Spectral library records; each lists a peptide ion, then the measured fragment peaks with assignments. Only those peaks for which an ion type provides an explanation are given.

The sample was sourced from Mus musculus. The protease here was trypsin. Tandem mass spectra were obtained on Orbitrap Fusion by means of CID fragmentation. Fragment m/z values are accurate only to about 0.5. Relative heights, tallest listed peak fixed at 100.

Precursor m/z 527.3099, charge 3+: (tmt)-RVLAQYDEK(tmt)
  299.82	4 b3(2+)
  376.41	33 y1
  399.39	28 b5(2+)
  447.40	5 y5-18(2+)
  468.39	11 b2-17
  480.97	21 b6(2+)
  487.47	7 y2-18
  505.43	100 y2
  506.61	5 y2 iso1
  521.56	25 precursor-18(3+)
  538.38	92 b7(2+)
  581.51	19 b3-17
  602.70	15 b8(2+)
  620.44	47 y3
  652.54	15 b4-17
  669.56	6 b4
  780.58	19 b5-17
  783.50	23 y4
  797.61	11 b5
  894.57	4 y5-17
  1075.79	6 b7
Estimated probability: 99%

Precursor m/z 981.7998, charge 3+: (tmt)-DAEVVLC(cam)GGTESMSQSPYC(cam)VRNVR
  345.36	21 b1
  388.43	17 y3
  545.34	66 b3
  644.44	68 b4
  743.53	100 b5
  744.46	17 b5 iso1
  792.59	79 y13(2+)
  856.63	77 b6
  940.93	22 b16(2+)
  964.53	30 y17(2+)
  976.08	28 precursor-18(3+)
  1016.71	27 b7
  1044.77	36 y18(2+)
  1101.31	54 y19(2+)
  1200.37	78 y21(2+)
  1261.78	17 y10-17
  1264.98	29 y22(2+)
  1300.16	45 y23(2+)
  1335.93	19 b22(2+)
  1360.84	24 b11
  1385.55	59 b23(2+)
Estimated probability: 99%